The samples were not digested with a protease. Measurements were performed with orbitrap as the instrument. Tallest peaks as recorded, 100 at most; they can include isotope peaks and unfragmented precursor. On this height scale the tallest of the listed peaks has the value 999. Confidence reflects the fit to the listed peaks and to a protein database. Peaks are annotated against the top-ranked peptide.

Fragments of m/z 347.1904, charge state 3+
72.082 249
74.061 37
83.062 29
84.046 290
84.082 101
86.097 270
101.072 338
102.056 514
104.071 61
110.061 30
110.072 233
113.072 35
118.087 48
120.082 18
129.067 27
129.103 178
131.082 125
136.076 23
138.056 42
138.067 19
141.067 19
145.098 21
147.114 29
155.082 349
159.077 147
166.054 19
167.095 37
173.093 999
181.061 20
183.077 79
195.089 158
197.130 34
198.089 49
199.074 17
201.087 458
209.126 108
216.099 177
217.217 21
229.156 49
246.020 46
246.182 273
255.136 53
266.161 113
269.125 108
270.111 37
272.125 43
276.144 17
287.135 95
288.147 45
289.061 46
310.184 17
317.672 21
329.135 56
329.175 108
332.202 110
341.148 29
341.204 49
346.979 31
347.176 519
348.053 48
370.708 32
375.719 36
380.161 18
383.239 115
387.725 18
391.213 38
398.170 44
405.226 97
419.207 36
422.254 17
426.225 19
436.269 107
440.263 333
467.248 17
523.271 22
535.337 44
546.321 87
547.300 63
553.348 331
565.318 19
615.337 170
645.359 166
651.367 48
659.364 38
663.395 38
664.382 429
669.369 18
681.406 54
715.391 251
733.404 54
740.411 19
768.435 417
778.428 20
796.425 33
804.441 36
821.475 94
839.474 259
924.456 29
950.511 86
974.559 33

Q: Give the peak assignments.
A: 118.087: y1 | 246.182: y2 | 383.239: y3 | 440.263: y4 | 553.348: y5 | 681.406: y6 | 341.204: y6^2+ | 768.435: y7 | 839.474: y8 | 201.087: b2 | 272.125: b3 | 229.156: y2-17 | 422.254: y4-18 | 664.382: y6-17 | 375.719: y7-18^2+ | 950.511: y9-18 | 183.077: b2-18 | 341.148: b4-18 | 173.093: a2 | 131.082: internal-AS-28 | 141.067: internal-AS-18 | 159.077: internal-AS | 167.095: internal-GH-28 | 195.089: internal-GH | 198.089: internal-SQ-18 | 216.099: internal-SQ | 266.161: internal-HK | 269.125: internal-ASQ-18 | 287.135: internal-ASQ | 436.269: internal-LGHK | 72.082: imm V | 84.046: imm E-18 | 84.082: imm K-17 | 86.097: imm L/I | 101.072: imm Q | 102.056: imm E | 110.072: imm H

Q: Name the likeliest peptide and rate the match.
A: AEASQLGHKV
ID confidence: high, 99%
Runners-up: none close

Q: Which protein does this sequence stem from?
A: Talin-1 (TLN1, Q9Y490), residues 1722 to 1731.

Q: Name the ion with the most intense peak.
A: The signal at m/z 173.093 corresponds to a2, namely the first 2 residues (AE), charge 1+, minus CO.

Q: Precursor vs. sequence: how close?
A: Since the calculated m/z is 347.1892, the error works out to +3.4 ppm.

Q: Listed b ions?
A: b2 and b3.